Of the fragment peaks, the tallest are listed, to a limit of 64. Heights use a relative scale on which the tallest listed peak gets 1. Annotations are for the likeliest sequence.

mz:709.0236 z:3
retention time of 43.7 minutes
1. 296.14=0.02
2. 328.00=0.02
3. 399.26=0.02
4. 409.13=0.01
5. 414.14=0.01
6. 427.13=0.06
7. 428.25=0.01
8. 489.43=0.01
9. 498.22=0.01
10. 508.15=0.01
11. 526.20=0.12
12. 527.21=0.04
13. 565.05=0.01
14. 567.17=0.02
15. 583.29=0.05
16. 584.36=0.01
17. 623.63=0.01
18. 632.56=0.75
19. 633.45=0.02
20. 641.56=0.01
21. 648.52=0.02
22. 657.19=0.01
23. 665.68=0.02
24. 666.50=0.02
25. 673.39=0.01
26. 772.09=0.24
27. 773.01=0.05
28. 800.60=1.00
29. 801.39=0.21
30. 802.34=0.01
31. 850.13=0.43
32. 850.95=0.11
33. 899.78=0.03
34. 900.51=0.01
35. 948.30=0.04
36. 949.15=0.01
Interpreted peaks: {"y11(2+)": 665.68, "y13(2+) +PD": 772.09, "y14(2+) +G": 800.60, "y15(2+) +V": 850.13, "y16(2+) +V": 899.78, "y17(2+) +P": 948.30, "y17(3+)": 632.56, "b3 +DDP": 328.00, "b4 +V": 427.13, "b5 +V": 526.20, "b6 +G": 583.29, "b4 isotope": 428.25, "b5 isotope": 527.21, "b6 isotope": 584.36}
Rank 1: DDPVVGPDQPYSIVEKNPR (high, 90%)
PTMs: none; Molecular formula: C93H145N25O32; Calculated monoisotopic mass: 2124.0487 Da; Precursor mass error: +0.1 ppm; Intensity explained: 82%; Bond coverage: 6 of 18; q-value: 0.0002; Precursor neutral mass: 2124.049 Da; Residues the ladder does not order: P7-D8, Q9-R19

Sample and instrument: Sample organism: Saccharomyces cerevisiae. The study examines which proteins bind the ISTTK motif in the N-terminal tail of the yeast flippase Drs2. GFP pull-downs after in vivo DSSO crosslinking compare the interactome of Drs2-GFP with that of the drs2-5A-GFP mutant (ISTTK replaced by AAAAA). Sample details: material: cells; treatment: DSSO crosslinking 2.5 mM; extract: GFP-Trap pull-down. The enzyme used for digestion was trypsin. Fragmentation: CID; instrument: LTQ Orbitrap Velos. MS2 resolution: low (0.5 m/z tolerance).